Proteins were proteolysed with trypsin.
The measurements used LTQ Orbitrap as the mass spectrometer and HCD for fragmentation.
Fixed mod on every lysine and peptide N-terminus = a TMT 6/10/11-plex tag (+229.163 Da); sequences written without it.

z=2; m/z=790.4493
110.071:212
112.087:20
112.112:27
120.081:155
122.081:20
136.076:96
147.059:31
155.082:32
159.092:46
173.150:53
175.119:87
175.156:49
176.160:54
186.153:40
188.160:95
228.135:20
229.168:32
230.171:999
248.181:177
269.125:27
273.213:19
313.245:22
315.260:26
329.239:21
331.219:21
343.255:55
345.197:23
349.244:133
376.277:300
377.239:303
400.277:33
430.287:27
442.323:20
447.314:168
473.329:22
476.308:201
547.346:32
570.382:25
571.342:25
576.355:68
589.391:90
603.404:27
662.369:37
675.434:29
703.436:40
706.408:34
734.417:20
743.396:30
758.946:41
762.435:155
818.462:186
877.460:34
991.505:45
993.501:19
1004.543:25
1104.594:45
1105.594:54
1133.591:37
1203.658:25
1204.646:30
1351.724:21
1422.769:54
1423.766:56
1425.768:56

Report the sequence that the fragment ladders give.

In neutral form, the 2+ precursor at m/z 790.4493 has a mass of 1578.884 Da.

y fragments, read from the C-terminus, starting with one water and one proton (19.018):
y1 376.277: +357.259 = K(+229.16)
y2 447.314: +71.037 = A
y3 576.355: +129.041 = E
y4 762.435: +186.080 = W
y5 877.460: +115.025 = D
y6 991.505: +114.045 = N
y7 1104.594: +113.089 = L/I
y8 1203.658: +99.064 = V
Remaining mass between the last y ion and MH+: 376.23 = F with the terminal +229.16

From a start of one proton (1.007), the b ions read from the N-terminal end:
b1 377.239: +376.232 = F with the terminal +229.16
b2 476.308: +99.069 = V
b3 589.391: +113.083 = L/I
b4 703.436: +114.045 = N
b5 818.462: +115.026 = D
b6 1004.543: +186.081 = W
b7 1133.591: +129.048 = E
The whole peptide (MH+ - H2O) lies 428.29 above the last b ion, matching tentatively A + K(+229.16), order unknown

The peptide matched here is FVLNDWEAK; its mass is calculated as 1578.881 Da. Telling L from I takes more than these masses.

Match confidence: 99%
Fragment ions:
376.277 → y1 +K
447.314 → y2 +A
576.355 → y3 +E
762.435 → y4 +W
877.460 → y5 +D
991.505 → y6 +N
1104.594 → y7 +L
1203.658 → y8 +V
377.239 → b1 +F
476.308 → b2 +V
589.391 → b3 +L
703.436 → b4 +N
818.462 → b5 +D
1004.543 → b6 +W
1133.591 → b7 +E
430.287 → y2-NH3
349.244 → a1
1105.594 → a7
228.135 → int(LN)
120.081 → imm(F)
159.092 → imm(W)
230.171 → whole tag